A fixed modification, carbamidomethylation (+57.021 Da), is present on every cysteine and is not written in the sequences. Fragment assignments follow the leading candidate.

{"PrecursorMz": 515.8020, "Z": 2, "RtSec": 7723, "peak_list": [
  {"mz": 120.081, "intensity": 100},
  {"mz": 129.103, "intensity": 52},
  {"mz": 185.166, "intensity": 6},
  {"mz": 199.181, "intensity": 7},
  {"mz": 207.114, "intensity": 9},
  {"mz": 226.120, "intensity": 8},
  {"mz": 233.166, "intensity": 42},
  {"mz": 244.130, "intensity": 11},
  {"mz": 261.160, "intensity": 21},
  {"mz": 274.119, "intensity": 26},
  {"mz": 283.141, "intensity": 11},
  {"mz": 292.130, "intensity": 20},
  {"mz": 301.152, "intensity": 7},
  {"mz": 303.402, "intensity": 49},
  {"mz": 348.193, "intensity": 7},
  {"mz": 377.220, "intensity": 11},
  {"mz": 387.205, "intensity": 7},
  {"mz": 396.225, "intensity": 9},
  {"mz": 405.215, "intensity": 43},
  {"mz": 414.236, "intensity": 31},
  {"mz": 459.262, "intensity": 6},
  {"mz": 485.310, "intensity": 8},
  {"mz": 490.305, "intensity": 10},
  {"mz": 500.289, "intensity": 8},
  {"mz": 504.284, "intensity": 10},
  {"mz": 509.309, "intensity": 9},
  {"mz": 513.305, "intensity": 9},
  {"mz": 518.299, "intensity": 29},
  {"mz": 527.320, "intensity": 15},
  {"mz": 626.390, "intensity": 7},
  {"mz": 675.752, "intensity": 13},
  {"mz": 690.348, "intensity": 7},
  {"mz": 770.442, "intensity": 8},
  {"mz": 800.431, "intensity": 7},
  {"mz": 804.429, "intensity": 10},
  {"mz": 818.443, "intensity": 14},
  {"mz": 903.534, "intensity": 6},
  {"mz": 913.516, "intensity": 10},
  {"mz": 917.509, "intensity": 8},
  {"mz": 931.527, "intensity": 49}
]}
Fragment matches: 244.130 y2, 301.152 y3, 414.236 y4, 527.320 y5, 818.443 y8, 917.509 y9, 459.262 y9^2, 504.284 b5, 129.103 y1-H2O, 226.120 y2-H2O, 283.141 y3-H2O, 396.225 y4-H2O, 509.309 y5-H2O, 800.431 y8-H2O, 185.166 a2, 274.119 internal GSF-H2O, 292.130 internal GSF, 348.193 internal SFL, 405.215 internal GSFL, 120.081 imm. F
Best candidate: IVGSFLIGD(-18.01)K, 0.85
Modified residues: dehydration on D9 | Elemental formula: C49H79N11O13 | Calculated mass: 1029.5859 Da | Error: +3.5 ppm | Share of listed intensity explained: 56% | Cleavages seen: 6 of 9 | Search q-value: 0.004 | Protein: GM14349p (anon-WO0153538.36, Q9VAC1) | Protein's organism: Drosophila melanogaster | Neutral mass: 1029.589 Da | Stretches of unproven order: G3-F5, D9-K10

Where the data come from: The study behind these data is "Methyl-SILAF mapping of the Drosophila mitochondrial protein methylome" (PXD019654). The sample under study is from Drosophila melanogaster. The digesting enzyme was trypsin. Fragmentation | HCD.